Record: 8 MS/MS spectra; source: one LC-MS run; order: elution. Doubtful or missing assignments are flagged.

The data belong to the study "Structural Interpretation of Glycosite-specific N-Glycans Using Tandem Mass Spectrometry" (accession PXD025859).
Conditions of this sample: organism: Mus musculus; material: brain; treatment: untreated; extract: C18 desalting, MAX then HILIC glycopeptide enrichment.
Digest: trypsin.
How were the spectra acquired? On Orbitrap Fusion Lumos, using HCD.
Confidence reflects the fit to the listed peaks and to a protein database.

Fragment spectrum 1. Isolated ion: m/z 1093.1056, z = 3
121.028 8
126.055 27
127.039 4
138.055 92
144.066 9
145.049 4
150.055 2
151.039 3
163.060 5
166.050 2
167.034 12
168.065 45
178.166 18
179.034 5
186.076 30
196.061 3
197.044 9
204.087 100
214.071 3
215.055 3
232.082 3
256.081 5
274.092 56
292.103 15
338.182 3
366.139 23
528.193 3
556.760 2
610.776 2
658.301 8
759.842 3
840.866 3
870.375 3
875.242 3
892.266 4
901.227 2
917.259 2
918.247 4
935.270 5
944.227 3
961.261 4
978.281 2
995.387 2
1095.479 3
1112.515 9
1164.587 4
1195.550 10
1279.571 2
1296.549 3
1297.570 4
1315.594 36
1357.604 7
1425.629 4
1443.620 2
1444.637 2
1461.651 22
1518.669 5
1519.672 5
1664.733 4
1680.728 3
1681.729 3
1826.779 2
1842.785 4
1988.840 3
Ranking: {"KNASNMEYR, glycosylated (about 2165 Da of glycan, composition uncertain)": "90%"}
Explained peaks: {"338.182": "y2", "870.375": "y7", "138.055": "oxonium HexNAc fragment", "144.066": "oxonium HexNAc fragment", "168.065": "oxonium HexNAc-2H2O", "186.076": "oxonium HexNAc-H2O", "204.087": "oxonium HexNAc", "274.092": "oxonium NeuAc-H2O", "292.103": "oxonium NeuAc", "366.139": "oxonium HexHexNAc", "528.193": "oxonium Hex2HexNAc", "556.760": "Y0++", "658.301": "Y1++", "759.842": "Y2++", "840.866": "Y3++", "1112.515": "Y0", "1315.594": "Y1", "1461.651": "Y1+Fuc", "1518.669": "Y2", "1664.733": "Y2+Fuc", "1680.728": "Y3", "1842.785": "Y4", "1519.672": "Y2 13C", "1681.729": "Y3 13C"}

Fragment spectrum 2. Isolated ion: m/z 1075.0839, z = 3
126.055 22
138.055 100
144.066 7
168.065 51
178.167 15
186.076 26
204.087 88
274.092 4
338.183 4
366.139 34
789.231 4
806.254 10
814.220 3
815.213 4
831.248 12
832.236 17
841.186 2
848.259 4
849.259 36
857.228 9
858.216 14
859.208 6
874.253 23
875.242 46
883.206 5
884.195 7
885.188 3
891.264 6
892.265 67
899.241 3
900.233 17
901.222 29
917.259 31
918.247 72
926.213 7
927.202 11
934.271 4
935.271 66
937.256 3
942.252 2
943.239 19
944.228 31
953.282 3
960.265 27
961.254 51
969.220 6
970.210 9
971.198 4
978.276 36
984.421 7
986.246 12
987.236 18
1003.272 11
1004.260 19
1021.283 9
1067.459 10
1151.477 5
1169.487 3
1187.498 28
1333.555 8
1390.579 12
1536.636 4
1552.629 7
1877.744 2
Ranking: not identified

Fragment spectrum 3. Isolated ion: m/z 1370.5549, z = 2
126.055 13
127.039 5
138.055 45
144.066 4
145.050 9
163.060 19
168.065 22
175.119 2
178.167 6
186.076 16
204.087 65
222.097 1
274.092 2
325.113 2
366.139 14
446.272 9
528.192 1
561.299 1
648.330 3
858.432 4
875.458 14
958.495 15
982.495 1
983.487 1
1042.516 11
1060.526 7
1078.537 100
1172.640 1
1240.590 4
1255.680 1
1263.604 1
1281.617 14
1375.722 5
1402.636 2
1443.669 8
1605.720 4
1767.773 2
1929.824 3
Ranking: {"N[+1864.6342]LSDSLAR": "90%"}
Modified residues: an N-glycan of composition HexNAc2Hex9 on N1
Explained peaks: {"175.119": "y1", "446.272": "y4", "561.299": "y5", "648.330": "y6", "138.055": "oxonium HexNAc fragment", "144.066": "oxonium HexNAc fragment", "168.065": "oxonium HexNAc-2H2O", "186.076": "oxonium HexNAc-H2O", "204.087": "oxonium HexNAc", "366.139": "oxonium HexHexNAc", "528.192": "oxonium Hex2HexNAc", "875.458": "Y0", "1078.537": "Y1", "1281.617": "Y2", "1443.669": "Y3", "1605.720": "Y4", "1767.773": "Y5"}

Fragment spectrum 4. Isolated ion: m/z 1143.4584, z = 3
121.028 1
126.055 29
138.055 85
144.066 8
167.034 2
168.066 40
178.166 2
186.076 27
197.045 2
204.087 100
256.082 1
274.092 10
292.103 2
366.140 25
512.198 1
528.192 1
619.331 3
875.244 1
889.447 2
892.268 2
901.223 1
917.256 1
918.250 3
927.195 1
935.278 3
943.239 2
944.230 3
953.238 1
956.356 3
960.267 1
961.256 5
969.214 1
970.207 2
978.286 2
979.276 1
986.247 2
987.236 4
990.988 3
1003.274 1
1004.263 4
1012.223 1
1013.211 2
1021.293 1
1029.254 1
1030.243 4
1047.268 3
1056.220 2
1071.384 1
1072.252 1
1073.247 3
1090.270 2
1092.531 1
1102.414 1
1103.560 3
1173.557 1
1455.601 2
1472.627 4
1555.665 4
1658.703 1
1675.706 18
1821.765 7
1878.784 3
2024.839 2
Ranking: not identified

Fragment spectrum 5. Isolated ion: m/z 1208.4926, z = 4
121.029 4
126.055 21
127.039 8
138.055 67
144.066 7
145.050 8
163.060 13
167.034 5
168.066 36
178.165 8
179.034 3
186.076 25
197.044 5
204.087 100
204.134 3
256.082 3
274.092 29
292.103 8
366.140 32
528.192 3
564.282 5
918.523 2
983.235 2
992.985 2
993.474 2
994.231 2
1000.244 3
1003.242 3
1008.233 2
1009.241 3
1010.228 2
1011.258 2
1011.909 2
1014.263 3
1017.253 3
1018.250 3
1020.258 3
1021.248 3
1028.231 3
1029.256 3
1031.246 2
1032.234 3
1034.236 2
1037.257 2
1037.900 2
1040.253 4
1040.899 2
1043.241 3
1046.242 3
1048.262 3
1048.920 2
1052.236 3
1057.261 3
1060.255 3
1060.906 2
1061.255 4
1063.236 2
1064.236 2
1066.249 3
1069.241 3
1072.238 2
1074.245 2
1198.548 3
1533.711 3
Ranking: none found

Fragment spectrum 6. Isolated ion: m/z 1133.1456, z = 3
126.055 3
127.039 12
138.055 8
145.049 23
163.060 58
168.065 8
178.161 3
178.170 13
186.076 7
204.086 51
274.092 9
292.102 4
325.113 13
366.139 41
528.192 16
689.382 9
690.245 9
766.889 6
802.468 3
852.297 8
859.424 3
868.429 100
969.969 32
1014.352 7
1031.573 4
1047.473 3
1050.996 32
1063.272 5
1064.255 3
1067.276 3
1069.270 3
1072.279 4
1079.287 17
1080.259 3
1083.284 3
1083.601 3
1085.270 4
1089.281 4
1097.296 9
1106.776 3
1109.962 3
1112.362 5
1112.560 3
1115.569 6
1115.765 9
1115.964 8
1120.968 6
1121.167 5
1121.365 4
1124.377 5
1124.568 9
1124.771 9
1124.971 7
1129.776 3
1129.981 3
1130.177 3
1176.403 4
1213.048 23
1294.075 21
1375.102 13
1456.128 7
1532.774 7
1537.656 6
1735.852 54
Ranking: {"NC[+57.0215]NLTQIGGLIDSK plus an N-glycan near 1865 Da; its composition is open": "90%"}
Explained peaks: {"689.382": "y7", "802.468": "y8", "1031.573": "y10", "138.055": "oxonium HexNAc fragment", "168.065": "oxonium HexNAc-2H2O", "186.076": "oxonium HexNAc-H2O", "204.086": "oxonium HexNAc", "366.139": "oxonium HexHexNAc", "528.192": "oxonium Hex2HexNAc", "766.889": "Y0++", "868.429": "Y1++", "969.969": "Y2++", "1050.996": "Y3++", "1213.048": "Y5++", "1532.774": "Y0", "1735.852": "Y1"}

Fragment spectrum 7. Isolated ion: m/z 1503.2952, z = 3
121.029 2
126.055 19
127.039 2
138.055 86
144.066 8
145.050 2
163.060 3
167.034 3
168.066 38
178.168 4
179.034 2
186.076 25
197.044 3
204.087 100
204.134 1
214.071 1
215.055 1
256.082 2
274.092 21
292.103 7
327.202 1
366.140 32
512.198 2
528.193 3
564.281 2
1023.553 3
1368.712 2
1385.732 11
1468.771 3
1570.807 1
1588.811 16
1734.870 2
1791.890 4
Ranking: unidentified

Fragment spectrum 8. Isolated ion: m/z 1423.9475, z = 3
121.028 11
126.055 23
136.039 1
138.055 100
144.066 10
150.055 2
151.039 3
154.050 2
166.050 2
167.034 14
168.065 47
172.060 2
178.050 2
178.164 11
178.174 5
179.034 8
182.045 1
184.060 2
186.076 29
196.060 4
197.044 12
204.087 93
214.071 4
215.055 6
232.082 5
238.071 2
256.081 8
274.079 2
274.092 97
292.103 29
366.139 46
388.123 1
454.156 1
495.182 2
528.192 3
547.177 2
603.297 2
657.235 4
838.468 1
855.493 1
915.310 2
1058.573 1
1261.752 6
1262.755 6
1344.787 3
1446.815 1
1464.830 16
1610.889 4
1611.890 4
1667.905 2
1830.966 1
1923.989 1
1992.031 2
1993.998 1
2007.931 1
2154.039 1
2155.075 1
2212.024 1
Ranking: no reliable match